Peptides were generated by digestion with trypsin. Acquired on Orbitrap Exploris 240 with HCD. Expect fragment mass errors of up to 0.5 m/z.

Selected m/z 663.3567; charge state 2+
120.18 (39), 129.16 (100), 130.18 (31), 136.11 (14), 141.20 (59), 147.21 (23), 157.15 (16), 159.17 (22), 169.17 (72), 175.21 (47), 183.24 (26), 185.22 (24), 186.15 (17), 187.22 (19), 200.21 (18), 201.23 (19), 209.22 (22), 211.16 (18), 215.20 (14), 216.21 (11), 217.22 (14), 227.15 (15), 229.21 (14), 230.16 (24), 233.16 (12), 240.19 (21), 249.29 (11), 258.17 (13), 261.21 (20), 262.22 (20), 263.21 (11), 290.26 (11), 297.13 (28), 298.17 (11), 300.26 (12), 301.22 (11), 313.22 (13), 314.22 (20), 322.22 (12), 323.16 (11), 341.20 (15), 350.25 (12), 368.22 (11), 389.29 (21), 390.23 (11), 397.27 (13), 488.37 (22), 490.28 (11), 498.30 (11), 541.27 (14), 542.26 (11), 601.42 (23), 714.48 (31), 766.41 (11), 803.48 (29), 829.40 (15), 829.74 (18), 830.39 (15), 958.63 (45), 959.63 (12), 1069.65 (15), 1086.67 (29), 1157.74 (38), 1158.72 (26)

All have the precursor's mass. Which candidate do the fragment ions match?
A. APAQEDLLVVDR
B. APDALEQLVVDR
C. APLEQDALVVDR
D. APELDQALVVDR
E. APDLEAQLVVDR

A

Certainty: 99%
Peak identities: a2 141.20 | y1-H2O 157.15 | b2 169.17 | y1 175.21 | b3 240.19 | y2 290.26 | b4-H2O 350.25 | b4 368.22 | y3 389.29 | y4 488.37 | y5 601.42 | y6 714.48 | y7 829.40 | y8 958.63 | y8 M+1 959.63 | y9-NH3 1069.65 | y9 1086.67 | y10 1157.74 | y10 M+1 1158.72